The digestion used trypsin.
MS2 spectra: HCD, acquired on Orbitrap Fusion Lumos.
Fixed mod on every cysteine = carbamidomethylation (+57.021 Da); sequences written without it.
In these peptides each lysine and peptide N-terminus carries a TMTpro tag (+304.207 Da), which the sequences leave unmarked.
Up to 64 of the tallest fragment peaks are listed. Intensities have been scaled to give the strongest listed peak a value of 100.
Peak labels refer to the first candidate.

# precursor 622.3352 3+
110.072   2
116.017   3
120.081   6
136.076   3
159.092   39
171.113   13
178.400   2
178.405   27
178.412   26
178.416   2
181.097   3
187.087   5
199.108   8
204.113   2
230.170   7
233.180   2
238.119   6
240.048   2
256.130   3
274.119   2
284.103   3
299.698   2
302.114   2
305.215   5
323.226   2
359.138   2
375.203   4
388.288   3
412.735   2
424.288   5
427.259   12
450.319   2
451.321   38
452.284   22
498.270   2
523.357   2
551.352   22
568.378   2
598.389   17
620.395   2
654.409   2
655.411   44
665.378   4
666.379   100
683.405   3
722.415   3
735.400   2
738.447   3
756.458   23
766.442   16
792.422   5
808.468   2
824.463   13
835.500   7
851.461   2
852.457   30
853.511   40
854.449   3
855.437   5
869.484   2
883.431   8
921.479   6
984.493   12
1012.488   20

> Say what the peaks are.
120.08 [immonium F], 159.09 [immonium W], 171.11 [internal-PT-CO], 181.10 [internal-PT-H2O], 199.11 [internal-PT], 238.12 [internal-PTG-H2O], 256.13 [internal-PTG], 274.12 [internal-DW-CO], 299.70 [y2++], 302.11 [internal-DW], 305.22 [whole tag], 359.14 [internal-CPT], 424.29 [a1+], 427.26 [y5++], 451.32 [y1+], 452.28 [b1+], 498.27 [y6-H2O++], 523.36 [a2+], 551.35 [b2+], 598.39 [y2+], 655.41 [y3+], 666.38 [b3+], 738.45 [y4-H2O+], 756.46 [y4+], 824.46 [a4+], 835.50 [y5-H2O+], 852.46 [b4+], 853.51 [y5+], 984.49 [a5+], 1012.49 [b5+]

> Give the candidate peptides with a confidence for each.
FVDWCPTGFK (prob. 99%)

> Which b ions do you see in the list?
b1, b2, b3, b4 and b5.

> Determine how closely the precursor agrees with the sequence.
Taking 622.3352 as the calculated m/z, the error equals -0.1 ppm.

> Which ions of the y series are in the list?
y1, y2, y3, y4 and y5.

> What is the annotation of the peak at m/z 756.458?
You are looking at y4+ at m/z 756.458, which corresponds to the last 4 residues (TGFK), charge 1+.